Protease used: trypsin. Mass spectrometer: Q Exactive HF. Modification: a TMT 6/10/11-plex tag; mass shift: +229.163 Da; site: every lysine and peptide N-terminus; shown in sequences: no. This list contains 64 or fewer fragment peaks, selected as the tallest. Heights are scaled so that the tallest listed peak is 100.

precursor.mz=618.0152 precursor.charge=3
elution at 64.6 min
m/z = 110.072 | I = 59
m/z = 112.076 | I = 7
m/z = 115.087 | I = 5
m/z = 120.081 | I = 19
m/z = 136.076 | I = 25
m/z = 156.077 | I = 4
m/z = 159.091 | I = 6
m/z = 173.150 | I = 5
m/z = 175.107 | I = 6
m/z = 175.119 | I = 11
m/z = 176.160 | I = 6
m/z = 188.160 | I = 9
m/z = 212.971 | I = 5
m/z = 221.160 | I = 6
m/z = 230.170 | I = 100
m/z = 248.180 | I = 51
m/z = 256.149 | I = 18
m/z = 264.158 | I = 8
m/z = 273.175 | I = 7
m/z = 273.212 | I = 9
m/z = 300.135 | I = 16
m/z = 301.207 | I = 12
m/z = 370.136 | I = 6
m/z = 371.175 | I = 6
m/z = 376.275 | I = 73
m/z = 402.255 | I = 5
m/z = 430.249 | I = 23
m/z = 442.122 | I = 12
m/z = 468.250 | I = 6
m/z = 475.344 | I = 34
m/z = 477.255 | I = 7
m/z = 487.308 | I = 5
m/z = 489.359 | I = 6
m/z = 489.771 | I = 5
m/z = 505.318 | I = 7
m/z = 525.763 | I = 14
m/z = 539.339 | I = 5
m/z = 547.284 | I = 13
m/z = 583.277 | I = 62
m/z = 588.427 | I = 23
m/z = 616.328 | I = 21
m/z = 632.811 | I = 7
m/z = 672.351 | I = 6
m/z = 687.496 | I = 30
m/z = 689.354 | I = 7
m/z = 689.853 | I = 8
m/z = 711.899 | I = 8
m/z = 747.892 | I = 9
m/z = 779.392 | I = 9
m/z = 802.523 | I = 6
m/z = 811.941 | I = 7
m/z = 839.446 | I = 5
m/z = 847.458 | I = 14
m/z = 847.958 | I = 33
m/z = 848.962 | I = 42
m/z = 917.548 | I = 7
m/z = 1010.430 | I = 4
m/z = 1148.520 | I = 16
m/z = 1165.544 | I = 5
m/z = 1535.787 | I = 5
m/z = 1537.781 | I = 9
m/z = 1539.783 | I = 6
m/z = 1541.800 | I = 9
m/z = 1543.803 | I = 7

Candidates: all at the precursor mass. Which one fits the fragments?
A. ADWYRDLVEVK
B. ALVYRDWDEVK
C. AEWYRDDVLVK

The peptide is AEWYRDDVLVK (C).

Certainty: 0.99
Annotation:
136.076 imm Y
159.091 imm W
230.170 cleaved tag
273.212 a_1
301.207 b_1
376.275 y_1
402.255 a_2
430.249 b_2
468.250 b_5 2+
475.344 y_2
525.763 b_6 2+
583.277 b_7 2+
588.427 y_3
616.328 b_3
632.811 b_8 2+
687.496 y_4
689.354 b_9 2+
689.853 b_9 2+ iso1
711.899 y_9 2+
779.392 b_4
802.523 y_5
917.548 y_6
1148.520 b_7-NH3
1165.544 b_7